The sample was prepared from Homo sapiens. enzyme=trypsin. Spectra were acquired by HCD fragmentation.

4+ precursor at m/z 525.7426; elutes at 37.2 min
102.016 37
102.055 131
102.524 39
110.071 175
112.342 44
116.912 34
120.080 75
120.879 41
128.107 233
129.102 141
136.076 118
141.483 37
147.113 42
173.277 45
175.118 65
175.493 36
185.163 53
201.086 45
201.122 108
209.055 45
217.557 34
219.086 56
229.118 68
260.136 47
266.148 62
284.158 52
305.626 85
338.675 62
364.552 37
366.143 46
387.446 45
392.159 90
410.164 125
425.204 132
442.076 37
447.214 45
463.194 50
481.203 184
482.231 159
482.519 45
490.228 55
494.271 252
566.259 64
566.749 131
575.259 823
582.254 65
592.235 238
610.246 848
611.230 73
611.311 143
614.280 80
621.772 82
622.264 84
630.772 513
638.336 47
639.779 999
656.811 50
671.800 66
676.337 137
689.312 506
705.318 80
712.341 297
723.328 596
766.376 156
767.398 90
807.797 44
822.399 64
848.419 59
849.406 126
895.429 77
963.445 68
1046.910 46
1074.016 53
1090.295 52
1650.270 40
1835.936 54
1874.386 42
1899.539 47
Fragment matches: 175.118: y1 +R, 712.341: y5, 849.406: y6 +H, 425.204: y6(2+), 963.445: y7 +N, 482.231: y7(2+), 575.259: y9(2+) +GE, 639.779: y10(2+) +E, 689.312: y11(2+) +V, 410.164: b3 +(+42.01)-THE, 481.203: b4 +A, 610.246: b5 +E, 305.626: b5(2+), 723.328: b6 +I, 822.399: b7 +V, 566.749: y9-17(2+), 630.772: y10-18(2+), 392.159: b3-18, 463.194: b4-18, 592.235: b5-18, 705.318: b6-18, 582.254: a5, 201.086: int EA, 201.122: int VE-28, 229.118: int VE, 102.055: immonium E, 110.071: immonium H, 136.076: immonium Y
Candidate peptides:
  (+42.01)-THEAEIVEGENHTYC(+57.02)IR [0.99]
Molecular formula: C88H134N26O32S
Calculated monoisotopic mass: 2098.9378 Da
Precursor mass error: +1.7 ppm
Cleavages seen: 10 of 16
Protein match: Filamin-A (FLNA, P21333)
Residues: 2185-2201
Protein's organism: Homo sapiens